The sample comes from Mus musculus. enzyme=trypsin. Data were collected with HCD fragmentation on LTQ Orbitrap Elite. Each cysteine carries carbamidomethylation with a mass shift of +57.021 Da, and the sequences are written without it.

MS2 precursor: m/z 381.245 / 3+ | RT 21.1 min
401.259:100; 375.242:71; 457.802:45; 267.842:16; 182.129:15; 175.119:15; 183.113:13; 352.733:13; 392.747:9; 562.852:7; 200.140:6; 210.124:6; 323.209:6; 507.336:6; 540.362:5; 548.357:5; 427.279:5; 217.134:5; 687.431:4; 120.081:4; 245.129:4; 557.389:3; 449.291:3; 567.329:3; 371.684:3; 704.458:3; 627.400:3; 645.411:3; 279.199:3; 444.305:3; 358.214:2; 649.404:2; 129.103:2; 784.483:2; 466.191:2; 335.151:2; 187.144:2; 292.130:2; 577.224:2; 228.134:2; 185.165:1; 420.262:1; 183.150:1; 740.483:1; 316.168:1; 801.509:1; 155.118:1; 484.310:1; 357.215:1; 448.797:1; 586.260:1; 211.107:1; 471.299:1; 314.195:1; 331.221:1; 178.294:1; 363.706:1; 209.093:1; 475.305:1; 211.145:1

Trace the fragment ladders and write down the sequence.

For precursor m/z 381.245 and charge 3+: neutral mass 1140.713 Da.

Series: y; read from: C-terminus; start: water plus a proton (19.018):
y1 175.119: +156.101 = R
y2 331.221: +156.102 = R
y3 444.305: +113.084 = L/I
y4 557.389: +113.084 = L/I
y5 704.458: +147.069 = F
y6 801.509: +97.051 = P
MH+ exceeds the last y ion by 340.21, corresponding to a stretch that the mass alone does not identify

Reading, N- to C-terminus: {340.21}PFLLRR (unresolved stretches are given as masses). L is written for L/I.

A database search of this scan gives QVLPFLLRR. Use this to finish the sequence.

340.21 Da is QVL, whose residues add up to 340.211.
Total: 1140.713 Da calculated, 1140.713 Da from the precursor.

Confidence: 99%
Ion assignments: 120.081 (imm. F) | 175.119 (y1+) | 183.150 (int. LP-CO) | 200.140 (a2+) | 210.124 (b2-H2O+) | 211.107 (b2-NH3+) | 211.145 (int. LP) | 217.134 (int. PF-CO) | 228.134 (b2+) | 245.129 (int. PF) | 267.842 (y6+++) | 279.199 (y4++) | 314.195 (y2-NH3+) | 323.209 (b3-H2O+) | 331.221 (y2+) | 352.733 (y5++) | 358.214 (int. LPF) | 375.242 (p-H2O+++) | 392.747 (y6-NH3++) | 401.259 (y6++) | 420.262 (b4-H2O+) | 427.279 (y3-NH3+) | 444.305 (y3+) | 449.291 (y7-NH3++) | 457.802 (y7++) | 471.299 (int. LPFL) | 475.305 (b8-H2O++) | 484.310 (b8++) | 507.336 (y8++) | 540.362 (y4-NH3+) | 557.389 (y4+) | 567.329 (b5-H2O+) | 627.400 (int. PFLLR) | 687.431 (y5-NH3+) | 704.458 (y5+) | 784.483 (y6-NH3+) | 801.509 (y6+)